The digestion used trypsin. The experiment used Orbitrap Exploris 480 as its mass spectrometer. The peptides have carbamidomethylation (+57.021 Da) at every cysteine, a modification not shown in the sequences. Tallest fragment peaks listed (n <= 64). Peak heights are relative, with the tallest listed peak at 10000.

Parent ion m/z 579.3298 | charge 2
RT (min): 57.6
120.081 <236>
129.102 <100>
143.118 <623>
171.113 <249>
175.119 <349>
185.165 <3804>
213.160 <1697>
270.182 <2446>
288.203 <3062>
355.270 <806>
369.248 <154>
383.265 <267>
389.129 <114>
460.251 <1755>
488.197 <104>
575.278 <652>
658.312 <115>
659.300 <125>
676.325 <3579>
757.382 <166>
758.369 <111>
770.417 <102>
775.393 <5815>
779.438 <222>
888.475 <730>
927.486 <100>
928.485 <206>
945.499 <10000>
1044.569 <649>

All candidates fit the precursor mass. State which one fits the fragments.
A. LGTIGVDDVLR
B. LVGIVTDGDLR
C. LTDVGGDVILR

B
Ion matches (b and y): 4 for A, 12 for B and 5 for C.

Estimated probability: 0.99
Assigned peaks: internal GI-28 (143.12), internal GI (171.11), y(1) (175.12), a(2) (185.17), b(2) (213.16), b(3) (270.18), y(2) (288.20), a(4) (355.27), internal VGIV (369.25), b(4) (383.27), internal TDGD (389.13), y(4) (460.25), y(5) (575.28), y(6)-18 (658.31), y(6)-17 (659.30), y(6) (676.33), y(7)-18 (757.38), y(7)-17 (758.37), y(7) (775.39), y(8) (888.48), y(9)-18 (927.49), y(9) (945.50), y(10) (1044.57)